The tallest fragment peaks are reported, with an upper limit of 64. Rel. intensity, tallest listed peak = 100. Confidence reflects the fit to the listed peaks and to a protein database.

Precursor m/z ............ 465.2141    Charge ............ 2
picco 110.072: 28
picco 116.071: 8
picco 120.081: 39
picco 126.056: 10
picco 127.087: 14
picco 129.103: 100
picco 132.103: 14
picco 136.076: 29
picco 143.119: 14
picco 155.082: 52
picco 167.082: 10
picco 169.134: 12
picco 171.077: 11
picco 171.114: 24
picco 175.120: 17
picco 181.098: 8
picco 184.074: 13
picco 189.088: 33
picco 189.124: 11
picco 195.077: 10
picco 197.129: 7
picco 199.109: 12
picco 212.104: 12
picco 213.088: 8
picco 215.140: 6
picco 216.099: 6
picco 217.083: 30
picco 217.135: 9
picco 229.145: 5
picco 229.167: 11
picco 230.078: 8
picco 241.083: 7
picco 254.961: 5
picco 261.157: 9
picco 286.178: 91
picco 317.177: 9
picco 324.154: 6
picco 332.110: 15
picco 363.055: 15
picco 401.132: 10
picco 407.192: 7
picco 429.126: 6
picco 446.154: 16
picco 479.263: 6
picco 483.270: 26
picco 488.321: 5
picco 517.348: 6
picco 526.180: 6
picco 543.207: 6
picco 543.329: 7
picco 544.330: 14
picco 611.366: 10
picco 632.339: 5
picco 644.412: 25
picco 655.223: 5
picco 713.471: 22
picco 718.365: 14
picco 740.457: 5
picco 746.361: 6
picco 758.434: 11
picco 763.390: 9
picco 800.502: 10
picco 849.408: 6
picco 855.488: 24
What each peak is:
132.103	y1 +I
189.124	y2 +G
286.178	y3 +P
217.083	b2 +SE
332.110	b3 +D
446.154	b4 +N
543.207	b5 +P
171.114	y2-H2O
429.126	b4-NH3
526.180	b5-NH3
189.088	a2
Sequences that fit:
1. SEDNPTPGI	99%
Formula: C38H60N10O17
Calculated monoisotopic mass: 928.4138 Da
Backbone bonds with an ion: 7 of 8
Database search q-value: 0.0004
Protein: Legumain (LGMN, Q99538)
Precursor neutral mass: 928.414 Da
Order not shown by the fragments: S1-E2

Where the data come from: Origin (species): Homo sapiens. Digestion: none; peptides measured without protease treatment. The mass spectrometer used for acquisition was orbitrap.